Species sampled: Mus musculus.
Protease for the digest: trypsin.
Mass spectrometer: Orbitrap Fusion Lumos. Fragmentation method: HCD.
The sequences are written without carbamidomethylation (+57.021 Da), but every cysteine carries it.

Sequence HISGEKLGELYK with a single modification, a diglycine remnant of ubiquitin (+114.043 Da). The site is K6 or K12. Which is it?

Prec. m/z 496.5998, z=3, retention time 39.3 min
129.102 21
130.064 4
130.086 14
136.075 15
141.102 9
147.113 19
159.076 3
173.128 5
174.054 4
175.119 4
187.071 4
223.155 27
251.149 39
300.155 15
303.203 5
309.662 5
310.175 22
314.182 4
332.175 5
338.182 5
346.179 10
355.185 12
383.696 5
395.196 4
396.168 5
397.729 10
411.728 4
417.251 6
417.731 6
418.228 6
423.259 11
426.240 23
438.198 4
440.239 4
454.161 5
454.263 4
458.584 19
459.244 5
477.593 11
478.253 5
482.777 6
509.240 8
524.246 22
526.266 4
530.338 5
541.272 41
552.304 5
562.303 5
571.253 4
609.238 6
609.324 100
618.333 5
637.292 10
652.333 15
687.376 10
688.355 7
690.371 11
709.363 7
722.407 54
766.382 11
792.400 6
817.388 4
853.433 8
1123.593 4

The modification resides on K6; written in full, HISGEK[GG]LGELYK. ion(s): y2 at 310.175, y5 at 609.324 and y6 at 722.407 | fits: K6 | does not fit: K12.

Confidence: firm, 99%
Identified fragments: y1-H2O at 129.102 | y1-NH3 at 130.086 | immonium Y at 136.075 | y1 at 147.113 | internal GE-CO at 159.076 | internal GE at 187.071 | a2 at 223.155 | b2 at 251.149 | internal LGE at 300.155 | y2 at 310.175 | b3 at 338.182 | b6++ at 383.696 | y3 at 423.259 | b7++ at 440.239 | y7++ at 482.777 | b5 at 524.246 | y4 at 552.304 | y5 at 609.324 | y6 at 722.407 | b6 at 766.382